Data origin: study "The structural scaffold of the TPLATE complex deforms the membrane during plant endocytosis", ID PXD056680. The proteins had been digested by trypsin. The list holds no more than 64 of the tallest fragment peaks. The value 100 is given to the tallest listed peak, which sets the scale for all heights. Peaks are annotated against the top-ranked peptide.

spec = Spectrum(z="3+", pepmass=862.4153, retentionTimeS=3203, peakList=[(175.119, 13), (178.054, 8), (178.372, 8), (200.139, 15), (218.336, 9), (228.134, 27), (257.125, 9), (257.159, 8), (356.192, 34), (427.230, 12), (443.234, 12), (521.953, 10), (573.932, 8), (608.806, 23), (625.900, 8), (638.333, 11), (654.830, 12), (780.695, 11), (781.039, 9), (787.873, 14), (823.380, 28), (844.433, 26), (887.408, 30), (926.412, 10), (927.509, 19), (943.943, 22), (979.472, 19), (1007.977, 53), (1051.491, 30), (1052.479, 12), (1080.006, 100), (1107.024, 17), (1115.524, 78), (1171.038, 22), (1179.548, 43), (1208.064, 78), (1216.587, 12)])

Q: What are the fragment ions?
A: 175.12 (y1 +R) | 443.23 (y4 +PNG) | 927.51 (y8) | 1216.59 (y11 +SSD) | 608.81 (y11^2) | 823.38 (y15^2) | 887.41 (y16^2 +Q) | 943.94 (y17^2 +L) | 979.47 (y18^2 +A) | 1007.98 (y19^2 +G) | 1051.49 (y20^2 +S) | 1080.01 (y21^2 +G) | 1115.52 (y22^2 +A) | 1179.55 (y23^2 +Q) | 1208.06 (y24^2 +G) | 228.13 (b2 +[+57.0215]-IG) | 356.19 (b3 +Q) | 427.23 (b4 +A) | 1107.02 (y22-NH3^2) | 1171.04 (y23-NH3^2) | 200.14 (a2) | 257.13 (GQA internal)

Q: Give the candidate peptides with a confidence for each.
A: [+57.0215]-IGQAGSGALQAENDSSDQSIRPNGR
ID confidence: probable

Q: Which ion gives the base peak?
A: m/z 1080.006 is labelled y21^2, which refers to the last 21 residues (GSGALQAENDSSDQSIRPNGR), charge 2+.

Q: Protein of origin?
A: Transcription initiation factor TFIID subunit 5 (AXX17_At5g25010, A0A178UKM4), residues 384 to 408.

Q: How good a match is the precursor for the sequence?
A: The calculated value is m/z 862.4148, and the resulting error is +0.6 ppm.

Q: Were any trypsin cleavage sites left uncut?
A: The peptide contains none.